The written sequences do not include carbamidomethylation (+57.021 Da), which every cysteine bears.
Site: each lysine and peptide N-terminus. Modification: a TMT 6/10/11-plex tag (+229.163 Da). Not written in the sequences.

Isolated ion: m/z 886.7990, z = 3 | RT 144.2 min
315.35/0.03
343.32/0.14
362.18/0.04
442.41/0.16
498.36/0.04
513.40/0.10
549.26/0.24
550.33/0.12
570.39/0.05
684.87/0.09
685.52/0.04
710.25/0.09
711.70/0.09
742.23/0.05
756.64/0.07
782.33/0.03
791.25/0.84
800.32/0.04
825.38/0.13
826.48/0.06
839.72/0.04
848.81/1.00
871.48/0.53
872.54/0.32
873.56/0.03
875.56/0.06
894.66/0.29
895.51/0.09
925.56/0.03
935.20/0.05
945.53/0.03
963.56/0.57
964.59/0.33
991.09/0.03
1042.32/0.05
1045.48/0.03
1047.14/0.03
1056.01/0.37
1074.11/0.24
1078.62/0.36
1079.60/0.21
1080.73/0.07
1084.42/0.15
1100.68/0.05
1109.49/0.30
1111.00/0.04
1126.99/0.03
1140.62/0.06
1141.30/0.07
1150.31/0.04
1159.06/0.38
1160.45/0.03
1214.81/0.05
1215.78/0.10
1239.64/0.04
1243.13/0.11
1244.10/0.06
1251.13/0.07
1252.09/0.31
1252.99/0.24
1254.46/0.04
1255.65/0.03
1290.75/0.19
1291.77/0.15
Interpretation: LVAGWDGNGLRPDDATLEGIFGR
Estimated confidence: 0.99
Formula: C115[13C]4H185N32[15N]O36
Calculated monoisotopic mass: 2657.3765 Da
Precursor mass error: -0.5 ppm
Intensity explained: 73%
Precursor neutral mass: 2657.375 Da
Order not fixed by the main ion series: G7-R11, P12-D13, A15-L17, F21-G22
Peak labels: a1 315.35; b1 343.32; y3-NH3 362.18; b2 442.41; b3 513.40; y5 549.26; b4 570.39; b11++ 684.87; b5 756.64; b13++ 791.25; b14++ 848.81; b6 871.48; b6 13C 872.54; y17++ 894.66; b16-H2O++ 925.56; y9-H2O 945.53; y9 963.56; y9 13C 964.59; b17++ 991.09; b18++ 1056.01; y10 1078.62; y10 13C 1079.60; b19++ 1084.42; y21++ 1109.49; b20++ 1140.62; y22++ 1159.06; b22++ 1243.13; y12 1290.75; y12 13C 1291.77

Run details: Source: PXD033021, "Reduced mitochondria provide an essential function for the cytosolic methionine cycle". Organism(s): Paratrimastix pyriformis. Recorded for this sample: material: cells; tmt channels: differential centrifugation subcellular fractions (LOPIT). Digest: trypsin. The fragmentation method was CID, and the measurements were made on Orbitrap Fusion. Expect fragment mass errors of up to 0.5 m/z.